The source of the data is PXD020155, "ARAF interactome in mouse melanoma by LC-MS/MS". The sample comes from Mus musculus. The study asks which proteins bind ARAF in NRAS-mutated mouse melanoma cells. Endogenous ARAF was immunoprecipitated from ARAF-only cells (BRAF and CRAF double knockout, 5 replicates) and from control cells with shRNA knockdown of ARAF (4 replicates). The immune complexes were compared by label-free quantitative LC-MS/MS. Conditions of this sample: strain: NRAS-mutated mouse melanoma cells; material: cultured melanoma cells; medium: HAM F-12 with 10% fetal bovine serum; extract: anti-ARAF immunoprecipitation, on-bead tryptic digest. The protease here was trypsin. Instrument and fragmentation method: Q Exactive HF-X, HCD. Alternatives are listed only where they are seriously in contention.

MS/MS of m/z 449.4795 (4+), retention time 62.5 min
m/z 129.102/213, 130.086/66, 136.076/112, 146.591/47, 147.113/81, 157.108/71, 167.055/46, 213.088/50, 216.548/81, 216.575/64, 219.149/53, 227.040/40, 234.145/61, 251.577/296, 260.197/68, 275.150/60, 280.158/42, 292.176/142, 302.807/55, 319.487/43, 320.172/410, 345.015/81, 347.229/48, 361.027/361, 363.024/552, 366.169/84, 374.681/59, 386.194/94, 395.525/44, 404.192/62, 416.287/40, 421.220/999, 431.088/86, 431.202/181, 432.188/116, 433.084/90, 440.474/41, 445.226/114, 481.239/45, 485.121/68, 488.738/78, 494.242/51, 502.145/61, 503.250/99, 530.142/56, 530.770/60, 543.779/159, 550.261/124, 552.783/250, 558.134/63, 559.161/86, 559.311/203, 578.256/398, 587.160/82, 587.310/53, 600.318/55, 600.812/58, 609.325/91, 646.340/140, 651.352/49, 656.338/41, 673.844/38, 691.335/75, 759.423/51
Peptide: RYEEIVKEVSTYIK, carrying a calcium ion in place of two protons (+37.947 Da) at an undetermined site
Certainty: probable, 90%
Source protein: Elongation factor 1-alpha 1 (Eef1a1, P10126)
Peak assignments:
mz,ion
129.102,y1-H2O
130.086,y1-NH3
136.076,Y immonium
147.113,y1
260.197,y2
292.176,a2
320.172,b2
395.525,b9+++
421.220,a3
431.202,b3-H2O
432.188,b3-NH3
445.226,precursor-NH3++++
494.242,y8-H2O++
503.250,y8++
543.779,y9-H2O++
550.261,b13+++
552.783,y9++
578.256,b4
600.318,y10-H2O++
600.812,y10-NH3++
609.325,y10++
673.844,y11++
691.335,b5